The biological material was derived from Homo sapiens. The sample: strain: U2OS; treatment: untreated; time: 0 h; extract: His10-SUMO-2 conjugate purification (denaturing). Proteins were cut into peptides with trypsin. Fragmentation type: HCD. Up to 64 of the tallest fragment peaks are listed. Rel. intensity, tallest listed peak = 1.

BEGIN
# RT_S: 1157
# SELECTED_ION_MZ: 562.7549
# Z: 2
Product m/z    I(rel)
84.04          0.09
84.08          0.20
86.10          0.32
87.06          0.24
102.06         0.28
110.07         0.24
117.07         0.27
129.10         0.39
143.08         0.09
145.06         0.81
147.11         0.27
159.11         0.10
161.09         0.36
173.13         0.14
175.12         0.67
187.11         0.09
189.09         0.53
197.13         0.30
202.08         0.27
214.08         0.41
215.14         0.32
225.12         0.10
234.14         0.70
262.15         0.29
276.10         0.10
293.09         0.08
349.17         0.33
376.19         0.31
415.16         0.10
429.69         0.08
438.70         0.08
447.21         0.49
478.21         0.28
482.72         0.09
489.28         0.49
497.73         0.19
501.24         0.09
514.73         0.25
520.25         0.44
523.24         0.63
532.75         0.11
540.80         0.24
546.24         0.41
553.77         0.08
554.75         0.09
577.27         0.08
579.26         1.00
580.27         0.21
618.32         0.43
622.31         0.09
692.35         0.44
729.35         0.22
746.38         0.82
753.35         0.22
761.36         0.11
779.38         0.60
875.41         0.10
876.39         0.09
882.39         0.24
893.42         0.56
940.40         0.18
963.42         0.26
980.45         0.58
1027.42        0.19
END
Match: [+43.0058]-TSNSLTEDSK (99%)
Molecular formula: C43H73N13O22; Species: Homo sapiens; Precursor neutral mass: 1123.495 Da; Residues the ladder does not order: none
Matched peaks: 147.11 = y1, 234.14 = y2, 349.17 = y3, 478.21 = y4, 579.26 = y5, 692.35 = y6, 779.38 = y7, 893.42 = y8, 447.21 = y8(2+), 980.45 = y9, 145.06 = b1, 129.10 = y1-H2O, 761.36 = y7-H2O, 875.41 = y8-H2O, 876.39 = y8-NH3, 438.70 = y8-NH3(2+), 963.42 = y9-NH3, 214.08 = b2-H2O, 415.16 = b4-H2O, 117.07 = a1, 197.13 = LT-H2O internal, 202.08 = SN internal, 215.14 = LT internal, 84.04 = immonium E-H2O, 84.08 = immonium K-NH3, 86.10 = immonium L/I, 87.06 = immonium N, 102.06 = immonium E